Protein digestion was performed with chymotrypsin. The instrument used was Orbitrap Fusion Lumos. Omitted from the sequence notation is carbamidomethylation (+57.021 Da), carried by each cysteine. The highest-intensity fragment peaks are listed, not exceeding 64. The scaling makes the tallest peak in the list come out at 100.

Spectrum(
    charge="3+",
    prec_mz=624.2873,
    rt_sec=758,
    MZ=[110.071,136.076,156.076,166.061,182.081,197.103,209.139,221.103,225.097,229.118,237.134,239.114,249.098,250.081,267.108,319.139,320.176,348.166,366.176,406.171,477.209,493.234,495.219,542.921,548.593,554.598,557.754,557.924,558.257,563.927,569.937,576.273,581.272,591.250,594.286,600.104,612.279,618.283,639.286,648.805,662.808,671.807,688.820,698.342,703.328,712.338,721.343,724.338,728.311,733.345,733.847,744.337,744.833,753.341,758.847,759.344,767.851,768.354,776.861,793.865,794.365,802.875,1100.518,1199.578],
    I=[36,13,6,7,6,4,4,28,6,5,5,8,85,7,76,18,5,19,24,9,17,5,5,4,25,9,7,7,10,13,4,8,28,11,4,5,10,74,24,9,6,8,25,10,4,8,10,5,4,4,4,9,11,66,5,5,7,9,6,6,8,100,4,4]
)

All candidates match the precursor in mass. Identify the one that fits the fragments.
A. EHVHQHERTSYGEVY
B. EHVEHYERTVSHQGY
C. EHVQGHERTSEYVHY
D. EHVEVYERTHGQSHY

D, that is, EHVEVYERTHGQSHY. Matched fragment ions of the b and y series: 6 for A, 8 for B, 8 for C and 17 for D.

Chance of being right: 99%
Explained peaks: {"y13++": 802.875, "b2-H2O+": 249.098, "b2+": 267.108, "precursor-H2O+++": 618.283, "y12++": 753.341, "imm H": 110.071, "y14+++": 581.272, "y11++": 688.820, "b3+": 366.176, "y10++": 639.286, "b3-H2O+": 348.166, "y2+": 319.139, "b4-H2O+": 477.209, "imm Y": 136.076, "y5+": 591.250, "y12-NH3++": 744.833, "y9++ M+1": 558.257, "y12-H2O++": 744.337, "y3+": 406.171, "b13-NH3++": 768.354, "y13-NH3++": 794.365, "b5-H2O+": 576.273, "a2+": 239.114, "b13-H2O++": 767.851, "y9++": 557.754, "y1+": 182.081, "b13++": 776.861, "y13-H2O++": 793.865, "int. SH": 225.097, "int. VE": 229.118, "y8++": 493.234, "b12-H2O++": 724.338, "b4+": 495.219, "int. HV": 237.134, "y6+": 728.311, "int. HV-CO": 209.139, "b12++ M+1": 733.847, "b12++": 733.345, "int. SH-CO": 197.103, "b5+": 594.286}